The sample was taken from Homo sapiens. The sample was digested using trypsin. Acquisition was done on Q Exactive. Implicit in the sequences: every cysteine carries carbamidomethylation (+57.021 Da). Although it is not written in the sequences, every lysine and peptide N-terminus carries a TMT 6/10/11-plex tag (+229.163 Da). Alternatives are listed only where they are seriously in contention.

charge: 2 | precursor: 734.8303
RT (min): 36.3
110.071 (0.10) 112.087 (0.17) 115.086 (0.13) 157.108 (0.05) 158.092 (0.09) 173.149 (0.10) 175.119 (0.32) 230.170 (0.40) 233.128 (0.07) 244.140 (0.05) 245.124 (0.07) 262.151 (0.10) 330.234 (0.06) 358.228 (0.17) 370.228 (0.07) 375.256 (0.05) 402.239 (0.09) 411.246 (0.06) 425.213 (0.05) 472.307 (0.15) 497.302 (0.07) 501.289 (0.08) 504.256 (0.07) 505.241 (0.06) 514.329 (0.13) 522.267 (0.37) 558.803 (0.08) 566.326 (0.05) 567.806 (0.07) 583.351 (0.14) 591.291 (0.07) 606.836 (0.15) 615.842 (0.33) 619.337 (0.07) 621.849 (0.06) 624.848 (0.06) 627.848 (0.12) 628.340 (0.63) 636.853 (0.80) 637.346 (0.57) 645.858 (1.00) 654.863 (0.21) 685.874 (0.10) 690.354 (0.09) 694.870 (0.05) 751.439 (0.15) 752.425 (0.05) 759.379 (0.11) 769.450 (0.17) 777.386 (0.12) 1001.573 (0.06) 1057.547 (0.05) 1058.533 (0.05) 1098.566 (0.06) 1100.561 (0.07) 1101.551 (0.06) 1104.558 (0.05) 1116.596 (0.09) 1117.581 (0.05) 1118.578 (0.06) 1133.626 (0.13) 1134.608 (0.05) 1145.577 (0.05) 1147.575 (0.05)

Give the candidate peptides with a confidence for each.
* QRS(ph)VS(ph)PYSR (almost certain, 99%)

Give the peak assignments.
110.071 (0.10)[unassigned] 112.087 (0.17)[immonium R-NH3] 115.086 (0.13)[unassigned] 157.108 (0.05)[y1-H2O+] 158.092 (0.09)[y1-NH3+] 173.149 (0.10)[unassigned] 175.119 (0.32)[y1+] 230.170 (0.40)[whole tag] 233.128 (0.07)[unassigned] 244.140 (0.05)[y2-H2O+] 245.124 (0.07)[y2-NH3+] 262.151 (0.10)[y2+] 330.234 (0.06)[a1+] 358.228 (0.17)[b1+] 370.228 (0.07)[unassigned] 375.256 (0.05)[unassigned] 402.239 (0.09)[unassigned] 411.246 (0.06)[unassigned] 425.213 (0.05)[y3+] 472.307 (0.15)[unassigned] 497.302 (0.07)[b2-NH3+] 501.289 (0.08)[unassigned] 504.256 (0.07)[y4-H2O+] 505.241 (0.06)[y4-NH3+] 514.329 (0.13)[b2+] 522.267 (0.37)[y4+] 558.803 (0.08)[unassigned] 566.326 (0.05)[unassigned] 567.806 (0.07)[unassigned] 583.351 (0.14)[b3-H3PO4+] 591.291 (0.07)[y5-H3PO4+] 606.836 (0.15)[unassigned] 615.842 (0.33)[unassigned] 619.337 (0.07)[unassigned] 621.849 (0.06)[unassigned] 624.848 (0.06)[unassigned] 627.848 (0.12)[unassigned] 628.340 (0.63)[unassigned] 636.853 (0.80)[unassigned] 637.346 (0.57)[unassigned] 645.858 (1.00)[unassigned] 654.863 (0.21)[unassigned] 685.874 (0.10)[unassigned] 690.354 (0.09)[y6-H3PO4+] 694.870 (0.05)[unassigned] 751.439 (0.15)[unassigned] 752.425 (0.05)[unassigned] 759.379 (0.11)[unassigned] 769.450 (0.17)[unassigned] 777.386 (0.12)[unassigned] 1001.573 (0.06)[unassigned] 1057.547 (0.05)[unassigned] 1058.533 (0.05)[unassigned] 1098.566 (0.06)[unassigned] 1100.561 (0.07)[unassigned] 1101.551 (0.06)[unassigned] 1104.558 (0.05)[unassigned] 1116.596 (0.09)[unassigned] 1117.581 (0.05)[unassigned] 1118.578 (0.06)[unassigned] 1133.626 (0.13)[unassigned] 1134.608 (0.05)[unassigned] 1145.577 (0.05)[unassigned] 1147.575 (0.05)[unassigned]

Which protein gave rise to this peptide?
Cyclin-dependent kinase 12 (CDK12, Q9NYV4), residues 299 to 307.

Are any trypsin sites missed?
The number of missed sites is 1: after R2.

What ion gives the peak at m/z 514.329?
Ion: b2+. m/z: 514.329. Corresponds to the first 2 residues (QR), charge 1+.